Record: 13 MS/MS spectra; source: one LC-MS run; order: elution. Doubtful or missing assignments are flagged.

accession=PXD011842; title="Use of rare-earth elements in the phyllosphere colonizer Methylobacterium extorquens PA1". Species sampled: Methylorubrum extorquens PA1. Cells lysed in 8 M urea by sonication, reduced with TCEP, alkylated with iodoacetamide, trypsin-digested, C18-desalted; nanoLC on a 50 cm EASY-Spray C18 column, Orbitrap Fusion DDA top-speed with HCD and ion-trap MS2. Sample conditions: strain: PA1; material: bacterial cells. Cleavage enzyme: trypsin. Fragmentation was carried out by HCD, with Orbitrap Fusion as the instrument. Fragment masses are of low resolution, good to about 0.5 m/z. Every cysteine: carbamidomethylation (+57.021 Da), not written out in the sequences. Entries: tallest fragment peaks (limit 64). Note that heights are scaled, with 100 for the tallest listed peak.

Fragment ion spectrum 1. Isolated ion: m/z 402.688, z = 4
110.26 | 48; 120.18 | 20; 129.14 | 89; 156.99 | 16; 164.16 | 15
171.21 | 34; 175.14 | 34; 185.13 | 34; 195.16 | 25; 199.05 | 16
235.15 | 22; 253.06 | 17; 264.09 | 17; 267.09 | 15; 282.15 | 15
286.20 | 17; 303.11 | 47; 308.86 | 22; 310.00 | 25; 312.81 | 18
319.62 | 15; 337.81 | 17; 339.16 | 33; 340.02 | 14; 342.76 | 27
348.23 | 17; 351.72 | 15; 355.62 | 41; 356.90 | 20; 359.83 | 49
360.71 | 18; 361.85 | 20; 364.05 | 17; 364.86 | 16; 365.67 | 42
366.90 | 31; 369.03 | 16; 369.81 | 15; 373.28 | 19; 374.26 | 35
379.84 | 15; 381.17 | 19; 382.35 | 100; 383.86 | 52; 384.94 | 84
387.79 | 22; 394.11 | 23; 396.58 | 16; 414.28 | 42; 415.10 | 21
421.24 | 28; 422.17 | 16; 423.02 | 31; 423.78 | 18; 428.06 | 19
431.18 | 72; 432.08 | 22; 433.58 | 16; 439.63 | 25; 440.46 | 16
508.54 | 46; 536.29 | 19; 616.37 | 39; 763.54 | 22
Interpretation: N[+0.9840]GHGPEHDFGKQQR - 0.95
Labelled peaks:
y1 +R 175.14
y2 +Q 303.11
y3 +Q 431.18
y5 +GK 616.37
y5++ 308.86
y6 +F 763.54
y7++ +D 439.63
y8++ +H 508.54
b3 +N[+0.9840]GH 310.00
b7++ 365.67
b8++ +D 423.02
a3 282.15
y9+++ or y6++ 382.35
imm. H 110.26
imm. F 120.18
y3 isotope 432.08

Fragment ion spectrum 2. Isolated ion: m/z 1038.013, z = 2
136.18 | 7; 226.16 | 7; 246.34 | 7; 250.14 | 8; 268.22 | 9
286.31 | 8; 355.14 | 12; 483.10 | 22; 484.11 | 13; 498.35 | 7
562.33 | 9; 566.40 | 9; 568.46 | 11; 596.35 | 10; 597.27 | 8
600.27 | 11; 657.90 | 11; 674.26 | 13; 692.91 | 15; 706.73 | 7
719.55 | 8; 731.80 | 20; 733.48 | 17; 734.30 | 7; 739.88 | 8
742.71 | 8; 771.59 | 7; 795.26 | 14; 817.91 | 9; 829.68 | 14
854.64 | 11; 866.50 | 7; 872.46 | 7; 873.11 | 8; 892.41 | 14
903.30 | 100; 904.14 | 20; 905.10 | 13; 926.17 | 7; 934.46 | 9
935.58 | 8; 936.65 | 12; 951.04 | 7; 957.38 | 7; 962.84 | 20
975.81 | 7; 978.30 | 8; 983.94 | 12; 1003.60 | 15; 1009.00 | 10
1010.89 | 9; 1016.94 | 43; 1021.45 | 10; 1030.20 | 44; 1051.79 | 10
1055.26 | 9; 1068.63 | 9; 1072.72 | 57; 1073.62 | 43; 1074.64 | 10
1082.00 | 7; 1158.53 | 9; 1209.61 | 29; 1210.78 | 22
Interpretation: [+43.0058]-NIPQEQIHPAVMIECPR - 0.80
Labelled peaks:
y5 674.26
y9 1072.72
y10 +H 1209.61
y14++ 854.64
y15++ +P 903.30
b7 866.50
b8 +H 1003.60
y8-H2O 957.38
y9 isotope 1073.62
y10 isotope 1210.78

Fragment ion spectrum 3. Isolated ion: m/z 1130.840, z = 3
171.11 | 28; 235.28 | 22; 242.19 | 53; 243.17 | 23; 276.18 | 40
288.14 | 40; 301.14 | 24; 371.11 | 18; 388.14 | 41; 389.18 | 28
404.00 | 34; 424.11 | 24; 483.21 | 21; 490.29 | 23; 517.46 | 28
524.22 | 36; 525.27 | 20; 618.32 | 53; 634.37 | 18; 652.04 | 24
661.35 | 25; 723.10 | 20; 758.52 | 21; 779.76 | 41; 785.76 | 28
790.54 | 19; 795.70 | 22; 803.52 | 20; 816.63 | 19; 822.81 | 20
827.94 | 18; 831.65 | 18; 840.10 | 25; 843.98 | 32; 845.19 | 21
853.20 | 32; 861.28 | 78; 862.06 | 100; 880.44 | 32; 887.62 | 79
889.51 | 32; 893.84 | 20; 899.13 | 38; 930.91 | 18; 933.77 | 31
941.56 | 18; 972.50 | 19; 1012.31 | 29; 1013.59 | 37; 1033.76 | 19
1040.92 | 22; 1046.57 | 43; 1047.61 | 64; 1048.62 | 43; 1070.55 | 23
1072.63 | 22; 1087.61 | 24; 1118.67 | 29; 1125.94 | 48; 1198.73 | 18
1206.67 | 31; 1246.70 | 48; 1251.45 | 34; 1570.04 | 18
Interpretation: VAAGPTNFM[+15.9949]QSECVSCGACVQACPTATLQEK with an M+2 precursor - 0.85
Labelled peaks:
y2 +EK 276.18
y3 +Q 404.00
y4 +L 517.46
y5 +T 618.32
y7 +TA 790.54
y8 +P 887.62
y9 +C 1047.61
y9++ 524.22
y10 +A 1118.67
y11 +Q 1246.70
y19++ 1070.55
b2 +VA 171.11
b3 +A 242.19
b8 758.52
b23++ 1251.45
b19-H2O++ 1013.59
y9 isotope 1048.62

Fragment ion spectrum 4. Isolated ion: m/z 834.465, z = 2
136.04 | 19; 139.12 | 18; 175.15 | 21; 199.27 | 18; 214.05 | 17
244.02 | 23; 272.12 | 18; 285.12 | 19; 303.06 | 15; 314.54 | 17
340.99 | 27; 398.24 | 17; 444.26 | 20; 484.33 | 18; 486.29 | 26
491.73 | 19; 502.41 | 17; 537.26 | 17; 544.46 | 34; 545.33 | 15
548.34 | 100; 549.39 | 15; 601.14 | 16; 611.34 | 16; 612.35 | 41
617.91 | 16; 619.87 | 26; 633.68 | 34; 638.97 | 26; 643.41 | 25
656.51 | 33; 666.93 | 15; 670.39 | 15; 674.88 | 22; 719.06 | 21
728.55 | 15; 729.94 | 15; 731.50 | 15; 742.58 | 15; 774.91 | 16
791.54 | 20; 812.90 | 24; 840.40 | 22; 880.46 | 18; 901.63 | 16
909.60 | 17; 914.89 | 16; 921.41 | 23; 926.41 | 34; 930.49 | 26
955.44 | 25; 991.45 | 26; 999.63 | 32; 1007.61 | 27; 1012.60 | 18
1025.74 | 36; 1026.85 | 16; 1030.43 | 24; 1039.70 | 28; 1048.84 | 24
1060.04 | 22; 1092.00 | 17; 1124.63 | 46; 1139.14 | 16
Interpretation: [+43.0058]-STAQLVVQHLPYLR - 0.90
Labelled peaks:
y1 +R 175.15
y4 +PYL 548.34
y7 +QHL 926.41
y8 +V 1025.74
y9 +V 1124.63
y12++ +AQL 719.06
b3 +[+43.0058]-STA 303.06
b5 +QL 544.46
b6 +V 643.41
b7 +V 742.58
b9 +QH 1007.61
y7-NH3 909.60
b2-H2O 214.05
b3-H2O 285.12
imm. Y 136.04
b5 isotope 545.33
y4 isotope 549.39
y8 isotope 1026.85

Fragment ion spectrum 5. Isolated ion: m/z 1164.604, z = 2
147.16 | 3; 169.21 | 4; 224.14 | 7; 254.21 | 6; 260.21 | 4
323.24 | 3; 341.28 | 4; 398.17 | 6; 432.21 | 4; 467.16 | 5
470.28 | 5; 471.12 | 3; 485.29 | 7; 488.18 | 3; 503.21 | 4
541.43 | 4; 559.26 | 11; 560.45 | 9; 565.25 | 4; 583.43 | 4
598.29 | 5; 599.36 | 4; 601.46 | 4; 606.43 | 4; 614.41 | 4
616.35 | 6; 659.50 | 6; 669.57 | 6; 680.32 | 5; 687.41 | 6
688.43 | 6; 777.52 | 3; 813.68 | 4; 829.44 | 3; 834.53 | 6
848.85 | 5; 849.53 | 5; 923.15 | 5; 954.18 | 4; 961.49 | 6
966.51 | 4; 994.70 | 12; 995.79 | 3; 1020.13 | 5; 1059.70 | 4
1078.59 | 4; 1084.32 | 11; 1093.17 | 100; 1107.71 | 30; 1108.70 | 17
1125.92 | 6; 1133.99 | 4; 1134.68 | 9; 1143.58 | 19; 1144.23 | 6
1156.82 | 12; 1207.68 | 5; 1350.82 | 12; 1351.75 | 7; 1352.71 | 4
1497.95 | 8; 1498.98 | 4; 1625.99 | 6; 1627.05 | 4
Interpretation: [+43.0058]-TPVGSFAGAFGSVPAHELGATAIK - 0.90
Labelled peaks:
y1 +K 147.16
y2 +I 260.21
y6 560.45
y11 1107.71
y14 +GSV 1350.82
y15 +F 1497.95
y17 +GA 1625.99
y21++ 994.70
b3 +[+43.0058]-TPV 341.28
b4 +G 398.17
b5 +S 485.29
b2-H2O 224.14
b3-H2O 323.24
b6-H2O 614.41
b10-NH3 961.49
y11 isotope 1108.70
y14 isotope 1351.75
y15 isotope 1498.98
y17 isotope 1627.05

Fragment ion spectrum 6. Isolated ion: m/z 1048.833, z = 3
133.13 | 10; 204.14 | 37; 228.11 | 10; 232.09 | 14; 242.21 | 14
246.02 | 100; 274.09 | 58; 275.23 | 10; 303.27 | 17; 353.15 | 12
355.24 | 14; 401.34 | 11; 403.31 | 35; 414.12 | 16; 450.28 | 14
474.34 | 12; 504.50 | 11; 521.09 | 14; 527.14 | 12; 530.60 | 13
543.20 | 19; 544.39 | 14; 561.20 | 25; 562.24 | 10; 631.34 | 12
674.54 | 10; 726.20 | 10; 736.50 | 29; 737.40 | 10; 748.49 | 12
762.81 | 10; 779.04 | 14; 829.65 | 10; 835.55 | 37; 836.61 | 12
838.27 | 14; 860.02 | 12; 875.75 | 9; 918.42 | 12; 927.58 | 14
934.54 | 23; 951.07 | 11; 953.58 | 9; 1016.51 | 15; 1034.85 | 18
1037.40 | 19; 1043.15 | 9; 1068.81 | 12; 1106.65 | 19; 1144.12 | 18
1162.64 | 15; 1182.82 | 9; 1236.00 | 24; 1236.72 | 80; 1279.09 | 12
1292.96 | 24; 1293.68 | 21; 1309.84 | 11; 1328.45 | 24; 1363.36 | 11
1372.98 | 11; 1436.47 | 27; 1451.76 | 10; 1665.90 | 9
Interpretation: CLESAIAN[+0.9840]AENNHDLDVDDLVVSQAFVGK - 0.75 or CLESAIANAEN[+0.9840]NHDLDVDDLVVSQAFVGK - 0.10 or CLESAIANAENN[+0.9840]HDLDVDDLVVSQAFVGK - 0.10
The fragments leave the site open.
Labelled peaks, taking the likeliest candidate:
y2 +GK 204.14
y3 +V 303.27
y4 +F 450.28
y7 +SQA 736.50
y8 +V 835.55
y9 +V 934.54
y11 +DL 1162.64
y23++ 1236.00
y24++ +I 1292.96
y25++ +A 1328.45
y27++ +ES 1436.47
b2 +CL 274.09
b3 +E 403.31
b5 +SA 561.20
y6-H2O 631.34
b5-H2O 543.20
a1 133.13
a2 246.02
b5 isotope 562.24
y7 isotope 737.40
y8 isotope 836.61

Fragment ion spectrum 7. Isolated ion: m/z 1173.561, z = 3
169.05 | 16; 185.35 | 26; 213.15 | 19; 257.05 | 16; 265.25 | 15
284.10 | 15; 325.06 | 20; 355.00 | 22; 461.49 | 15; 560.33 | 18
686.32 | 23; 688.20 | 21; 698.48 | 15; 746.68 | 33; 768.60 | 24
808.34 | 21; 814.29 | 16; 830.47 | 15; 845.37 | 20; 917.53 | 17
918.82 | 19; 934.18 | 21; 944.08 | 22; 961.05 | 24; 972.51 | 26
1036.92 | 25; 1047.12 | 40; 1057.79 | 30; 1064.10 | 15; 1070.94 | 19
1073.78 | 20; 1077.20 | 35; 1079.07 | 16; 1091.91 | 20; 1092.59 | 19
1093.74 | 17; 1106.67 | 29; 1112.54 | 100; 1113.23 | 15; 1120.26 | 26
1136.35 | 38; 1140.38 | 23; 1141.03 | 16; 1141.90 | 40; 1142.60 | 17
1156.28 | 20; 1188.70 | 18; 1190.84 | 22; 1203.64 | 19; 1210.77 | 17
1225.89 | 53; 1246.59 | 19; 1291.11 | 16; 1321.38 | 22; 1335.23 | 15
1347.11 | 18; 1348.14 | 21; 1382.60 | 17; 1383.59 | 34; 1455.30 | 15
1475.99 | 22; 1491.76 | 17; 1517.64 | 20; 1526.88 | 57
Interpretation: no confident match

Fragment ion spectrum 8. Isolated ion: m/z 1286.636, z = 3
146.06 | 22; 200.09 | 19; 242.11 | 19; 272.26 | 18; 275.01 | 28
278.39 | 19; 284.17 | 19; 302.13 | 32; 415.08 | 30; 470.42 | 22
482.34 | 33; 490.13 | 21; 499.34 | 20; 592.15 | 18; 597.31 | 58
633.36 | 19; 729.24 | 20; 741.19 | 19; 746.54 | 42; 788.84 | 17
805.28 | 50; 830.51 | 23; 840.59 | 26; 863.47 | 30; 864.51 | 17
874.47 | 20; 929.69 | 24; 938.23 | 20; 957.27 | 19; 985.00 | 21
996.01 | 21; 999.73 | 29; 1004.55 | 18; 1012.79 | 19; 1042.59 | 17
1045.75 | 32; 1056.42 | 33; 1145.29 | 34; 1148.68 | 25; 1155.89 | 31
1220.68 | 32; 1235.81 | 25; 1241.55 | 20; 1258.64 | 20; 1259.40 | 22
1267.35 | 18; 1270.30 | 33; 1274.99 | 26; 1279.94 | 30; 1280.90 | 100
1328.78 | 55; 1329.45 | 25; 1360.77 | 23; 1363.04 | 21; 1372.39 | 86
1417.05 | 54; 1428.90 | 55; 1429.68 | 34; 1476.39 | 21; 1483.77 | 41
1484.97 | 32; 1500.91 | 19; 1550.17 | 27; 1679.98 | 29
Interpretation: QALGEDFIQLSGEDATALGFNAHGGVGCISVVSN[+0.9840]VAPR - 0.80
Labelled peaks:
y2 +PR 272.26
y9 929.69
y10 +I 1042.59
y21++ 1056.42
y25++ 1235.81
y28++ +SGE 1372.39
y29++ +L 1428.90
y36+++ 1220.68
b2 +QA 200.09
b5 +LGE 499.34
b8 +DFI 874.47
b6-NH3 597.31
y12 or b12 1259.40
y27++ or b27++ 1328.78
parent-H2O+++ 1280.90

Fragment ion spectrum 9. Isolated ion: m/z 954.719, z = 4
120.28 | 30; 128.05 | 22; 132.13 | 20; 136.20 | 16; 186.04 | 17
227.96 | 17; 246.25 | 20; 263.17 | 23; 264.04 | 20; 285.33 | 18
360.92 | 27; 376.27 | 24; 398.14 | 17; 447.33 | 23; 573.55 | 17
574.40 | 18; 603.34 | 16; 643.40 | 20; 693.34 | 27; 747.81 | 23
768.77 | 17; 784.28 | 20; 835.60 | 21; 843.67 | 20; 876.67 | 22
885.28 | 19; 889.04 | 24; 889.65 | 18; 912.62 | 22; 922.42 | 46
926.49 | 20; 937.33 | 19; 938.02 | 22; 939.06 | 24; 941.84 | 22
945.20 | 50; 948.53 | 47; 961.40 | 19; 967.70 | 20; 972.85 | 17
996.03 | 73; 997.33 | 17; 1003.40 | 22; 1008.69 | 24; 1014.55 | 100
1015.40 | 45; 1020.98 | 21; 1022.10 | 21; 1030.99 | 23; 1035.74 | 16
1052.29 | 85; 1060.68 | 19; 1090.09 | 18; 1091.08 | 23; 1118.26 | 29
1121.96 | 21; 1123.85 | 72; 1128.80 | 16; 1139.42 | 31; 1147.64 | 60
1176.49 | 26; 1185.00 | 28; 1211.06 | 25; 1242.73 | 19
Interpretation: FDLATILGREPYGFDEGGGFLDTCRQDPVLNDVK with an M+1 precursor - 0.90
Labelled peaks:
y2 +VK 246.25
y16++ 939.06
y17++ +G 967.70
y18++ +G 996.03
y19++ +E 1060.68
y20++ +D 1118.26
y27+++ 1014.55
y28+++ +L 1052.29
y29+++ +I 1090.09
y30+++ +T 1123.85
y31+++ +A 1147.64
b2 +FD 263.17
b3 +L 376.27
b4 +A 447.33
b17++ 941.84
b21++ 1128.80
b6-H2O 643.40
imm. Y 136.20

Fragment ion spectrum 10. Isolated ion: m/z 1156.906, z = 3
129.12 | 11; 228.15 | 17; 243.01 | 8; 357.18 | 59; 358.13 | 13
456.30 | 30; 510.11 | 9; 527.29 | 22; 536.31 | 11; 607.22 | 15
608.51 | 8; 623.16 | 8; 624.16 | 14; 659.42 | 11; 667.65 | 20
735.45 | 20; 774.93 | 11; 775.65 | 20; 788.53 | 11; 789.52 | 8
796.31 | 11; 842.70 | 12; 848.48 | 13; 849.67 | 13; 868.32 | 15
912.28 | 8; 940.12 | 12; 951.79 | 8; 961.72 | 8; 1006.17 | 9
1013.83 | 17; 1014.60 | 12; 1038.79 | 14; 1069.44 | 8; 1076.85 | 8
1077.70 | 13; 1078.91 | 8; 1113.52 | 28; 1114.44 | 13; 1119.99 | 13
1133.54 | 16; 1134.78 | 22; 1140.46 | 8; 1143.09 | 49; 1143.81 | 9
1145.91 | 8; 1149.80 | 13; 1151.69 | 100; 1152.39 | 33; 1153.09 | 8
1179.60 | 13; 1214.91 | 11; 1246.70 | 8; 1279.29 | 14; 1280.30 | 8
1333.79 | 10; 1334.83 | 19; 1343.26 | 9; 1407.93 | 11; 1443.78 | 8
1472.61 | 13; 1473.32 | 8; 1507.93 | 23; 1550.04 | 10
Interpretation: none found

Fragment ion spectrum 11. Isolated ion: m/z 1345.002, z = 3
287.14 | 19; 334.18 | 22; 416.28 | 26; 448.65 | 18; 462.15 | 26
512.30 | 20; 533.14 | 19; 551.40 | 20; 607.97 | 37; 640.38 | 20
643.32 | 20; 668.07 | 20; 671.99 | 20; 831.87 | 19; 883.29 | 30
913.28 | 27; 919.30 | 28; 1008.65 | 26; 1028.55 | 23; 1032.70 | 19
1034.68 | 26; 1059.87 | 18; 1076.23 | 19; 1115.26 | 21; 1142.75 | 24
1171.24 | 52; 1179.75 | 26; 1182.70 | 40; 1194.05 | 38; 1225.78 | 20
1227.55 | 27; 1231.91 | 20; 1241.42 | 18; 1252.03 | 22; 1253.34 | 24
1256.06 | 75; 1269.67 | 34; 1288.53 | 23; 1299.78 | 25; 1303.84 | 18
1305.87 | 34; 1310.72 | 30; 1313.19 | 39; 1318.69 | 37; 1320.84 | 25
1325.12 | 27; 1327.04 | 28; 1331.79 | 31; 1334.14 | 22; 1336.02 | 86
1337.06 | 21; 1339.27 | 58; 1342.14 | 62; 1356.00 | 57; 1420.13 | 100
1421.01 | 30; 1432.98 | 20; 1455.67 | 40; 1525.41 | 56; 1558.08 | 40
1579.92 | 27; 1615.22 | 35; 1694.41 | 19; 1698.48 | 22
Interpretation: YIGAGLACLGM[+15.9949]AGASIGLGN[+0.9840]LFGQFYAGALRNPSAADSQR - 0.70 or YIGAGLACLGM[+15.9949]AGASIGLGNLFGQ[+0.9840]FYAGALRNPSAADSQR - 0.10 or YIGAGLACLGM[+15.9949]AGASIGLGNLFGQFYAGALRN[+0.9840]PSAADSQR - 0.05
The fragments leave the site open.
Labelled peaks, taking the likeliest candidate:
y8++ 416.28
y10++ +RN 551.40
y11++ +L 607.97
y12++ +A 643.32
y13++ +G 671.99
y19++ 1028.55
y21++ +N[+0.9840]L 1142.75
y22++ +G 1171.24
y23++ +L 1227.55
y24++ +G 1256.06
y26++ +SI 1356.00
y28++ +GA 1420.13
y29++ +A 1455.67
y31++ +GM[+15.9949] 1558.08
y38+++ 1253.34
b3 +YIG 334.18
b5 +AG 462.15
b9 919.30
b17 1579.92
b26++ 1310.72
y20-H2O++ 1076.23
y25-H2O++ 1303.84
parent-H2O+++ 1339.27

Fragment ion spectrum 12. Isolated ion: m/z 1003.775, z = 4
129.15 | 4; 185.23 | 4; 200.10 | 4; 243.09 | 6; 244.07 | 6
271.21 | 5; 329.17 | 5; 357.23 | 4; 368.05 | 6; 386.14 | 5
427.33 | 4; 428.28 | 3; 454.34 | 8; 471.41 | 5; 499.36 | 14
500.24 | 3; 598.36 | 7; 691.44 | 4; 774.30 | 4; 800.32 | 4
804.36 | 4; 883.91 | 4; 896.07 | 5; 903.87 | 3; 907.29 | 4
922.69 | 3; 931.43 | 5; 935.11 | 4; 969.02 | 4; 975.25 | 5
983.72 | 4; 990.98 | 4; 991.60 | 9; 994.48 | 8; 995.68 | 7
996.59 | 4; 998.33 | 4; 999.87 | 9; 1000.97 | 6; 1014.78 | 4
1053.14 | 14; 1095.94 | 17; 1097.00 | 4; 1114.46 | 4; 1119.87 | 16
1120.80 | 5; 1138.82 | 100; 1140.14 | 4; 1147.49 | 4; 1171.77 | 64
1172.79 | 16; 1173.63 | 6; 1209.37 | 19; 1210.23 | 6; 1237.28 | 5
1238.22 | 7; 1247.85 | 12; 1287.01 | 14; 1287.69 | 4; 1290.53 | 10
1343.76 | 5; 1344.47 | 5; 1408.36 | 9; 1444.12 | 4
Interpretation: AAGADIVGAEDLLEIVQGGKIEFDRCIATPDLMPLVGR with an M+2 precursor - 0.80 or AAGADIVGAEDLLEIVQ[+0.9840]GGKIEFDRCIATPDLMPLVGR with an M+1 precursor - 0.10
Either deamidation, or the instrument picked a heavier isotope.
Labelled peaks, taking the likeliest candidate:
y22++ 1237.28
y23++ +V 1287.01
y29+++ 1095.94
y32+++ +VGA 1171.77
y33+++ +I 1209.37
b3 +AAG 200.10
b5 +AD 386.14
b7 +IV 598.36
y4-NH3 427.33
b6 or y9++ 499.36

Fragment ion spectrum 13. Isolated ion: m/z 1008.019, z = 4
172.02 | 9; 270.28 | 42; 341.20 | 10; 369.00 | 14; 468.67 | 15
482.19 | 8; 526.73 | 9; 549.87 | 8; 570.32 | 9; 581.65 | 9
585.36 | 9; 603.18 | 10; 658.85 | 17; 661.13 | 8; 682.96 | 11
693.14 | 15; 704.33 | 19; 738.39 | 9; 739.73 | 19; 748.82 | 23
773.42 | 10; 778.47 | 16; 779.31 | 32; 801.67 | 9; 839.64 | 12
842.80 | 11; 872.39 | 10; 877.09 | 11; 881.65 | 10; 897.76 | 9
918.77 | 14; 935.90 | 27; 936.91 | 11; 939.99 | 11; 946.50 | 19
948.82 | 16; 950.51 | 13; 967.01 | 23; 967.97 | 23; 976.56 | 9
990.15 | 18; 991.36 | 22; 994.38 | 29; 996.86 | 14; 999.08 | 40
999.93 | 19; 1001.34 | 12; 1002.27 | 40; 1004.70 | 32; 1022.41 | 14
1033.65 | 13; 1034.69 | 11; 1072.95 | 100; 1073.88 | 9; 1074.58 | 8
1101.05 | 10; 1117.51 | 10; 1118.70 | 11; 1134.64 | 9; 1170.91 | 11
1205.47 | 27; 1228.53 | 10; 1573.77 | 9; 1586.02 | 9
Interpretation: not identified